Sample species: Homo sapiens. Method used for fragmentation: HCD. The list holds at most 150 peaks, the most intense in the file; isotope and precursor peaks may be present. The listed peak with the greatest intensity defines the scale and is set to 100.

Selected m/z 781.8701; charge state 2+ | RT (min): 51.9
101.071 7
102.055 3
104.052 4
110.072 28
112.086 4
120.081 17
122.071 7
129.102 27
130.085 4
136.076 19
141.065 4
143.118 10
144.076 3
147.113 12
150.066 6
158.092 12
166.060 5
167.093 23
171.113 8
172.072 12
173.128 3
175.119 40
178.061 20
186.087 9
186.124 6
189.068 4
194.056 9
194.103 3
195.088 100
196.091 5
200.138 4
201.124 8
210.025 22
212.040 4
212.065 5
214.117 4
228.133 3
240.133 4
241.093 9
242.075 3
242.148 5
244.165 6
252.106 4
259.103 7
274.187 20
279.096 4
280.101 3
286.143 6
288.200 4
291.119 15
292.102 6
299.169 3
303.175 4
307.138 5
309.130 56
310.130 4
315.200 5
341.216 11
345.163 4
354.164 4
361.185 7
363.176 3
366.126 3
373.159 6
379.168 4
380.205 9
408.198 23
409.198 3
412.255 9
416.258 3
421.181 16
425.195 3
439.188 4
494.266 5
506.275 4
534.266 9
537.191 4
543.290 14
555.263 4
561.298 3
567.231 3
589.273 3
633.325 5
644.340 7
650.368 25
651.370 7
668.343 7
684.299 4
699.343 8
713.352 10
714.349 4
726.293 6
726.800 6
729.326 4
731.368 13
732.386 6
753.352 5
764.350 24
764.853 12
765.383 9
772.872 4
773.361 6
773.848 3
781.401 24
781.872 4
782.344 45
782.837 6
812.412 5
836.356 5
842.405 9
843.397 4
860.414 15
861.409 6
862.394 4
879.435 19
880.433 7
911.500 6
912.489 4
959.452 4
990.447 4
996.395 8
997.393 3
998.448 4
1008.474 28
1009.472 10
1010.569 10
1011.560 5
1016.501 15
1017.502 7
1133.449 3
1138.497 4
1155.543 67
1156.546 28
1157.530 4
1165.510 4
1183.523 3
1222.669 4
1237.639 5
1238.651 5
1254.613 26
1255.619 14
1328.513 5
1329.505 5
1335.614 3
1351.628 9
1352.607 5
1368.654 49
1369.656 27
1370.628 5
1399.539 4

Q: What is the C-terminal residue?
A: R (arginine).

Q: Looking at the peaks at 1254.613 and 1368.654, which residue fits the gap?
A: Gap 114.041: asparagine (N), residue mass 114.043.

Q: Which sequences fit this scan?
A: GHNVFENDSFLQR
Probability correct: 0.99

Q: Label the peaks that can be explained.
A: immonium Q at 101.071, immonium E at 102.055, immonium H at 110.072, immonium R-NH3 at 112.086, immonium F at 120.081, y1-NH3 at 158.092, a2 at 167.093, y1 at 175.119, internal-NV-CO at 186.124, b2 at 195.088, b2 iso1 at 196.091, internal-NV at 214.117, internal-LQ at 242.148, b3-H2O at 291.119, b3-NH3 at 292.102, y2 at 303.175, b3 at 309.130, internal-NVF at 361.185, a4 at 380.205, b4 at 408.198, b4 iso1 at 409.198, y3 at 416.258, b5 at 555.263, y5-NH3 at 633.325, y5 at 650.368, y5 iso1 at 651.370, b6 at 684.299, y12++ at 753.352, y6 at 765.383, prec-H2O++ at 772.872, prec-NH3++ at 773.361, prec++ at 781.872, y7-NH3 at 862.394, y7 at 879.435, y7 iso1 at 880.433, y8-H2O at 990.447, y8 at 1008.474, y8 iso1 at 1009.472, y9-NH3 at 1138.497, y9 at 1155.543, y9 iso1 at 1156.546, y10 at 1254.613, y10 iso1 at 1255.619, y11-NH3 at 1351.628, y11 at 1368.654, y11 iso1 at 1369.656, b12-H2O at 1370.628